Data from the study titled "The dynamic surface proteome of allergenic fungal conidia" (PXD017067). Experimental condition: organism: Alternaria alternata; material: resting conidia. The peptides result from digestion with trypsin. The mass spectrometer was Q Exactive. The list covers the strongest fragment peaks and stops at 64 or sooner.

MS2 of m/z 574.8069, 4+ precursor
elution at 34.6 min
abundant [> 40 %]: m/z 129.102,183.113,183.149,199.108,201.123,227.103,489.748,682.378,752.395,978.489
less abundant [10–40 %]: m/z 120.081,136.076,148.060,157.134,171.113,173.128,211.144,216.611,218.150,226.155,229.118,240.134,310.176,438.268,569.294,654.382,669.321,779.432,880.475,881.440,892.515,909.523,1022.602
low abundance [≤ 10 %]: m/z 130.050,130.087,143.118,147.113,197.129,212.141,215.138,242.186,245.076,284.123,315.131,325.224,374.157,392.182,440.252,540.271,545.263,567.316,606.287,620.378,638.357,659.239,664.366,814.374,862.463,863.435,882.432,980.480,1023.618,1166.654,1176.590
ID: LDPLPKVDELPTPEGGAEKYK (high)
Elemental formula: C104H166N24O34
Theoretical neutral mass: 2295.1998 Da
Precursor mass error: -0.6 ppm
Matched intensity: 45%
Bond coverage: 11 of 20
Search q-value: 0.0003
Precursor neutral mass: 2295.198 Da
Labelled peaks:
y1 147.113
y2 310.176
y3 438.268
y4 567.316
y5 638.357
y7 752.395
y8 881.440
y9 978.489
y9²⁺ 489.748
y10²⁺ 540.271
y11 1176.590
b2 229.118
y1-H2O 129.102
y1-NH3 130.087
y8-H2O 863.435
a2 201.123
int(PEG) 284.123
int(EGGA) 315.131
int(PKV) 325.224
int(PKVD) 440.252
int(PKVDE) 569.294
int(PKVDEL) 682.378
immonium Y 136.076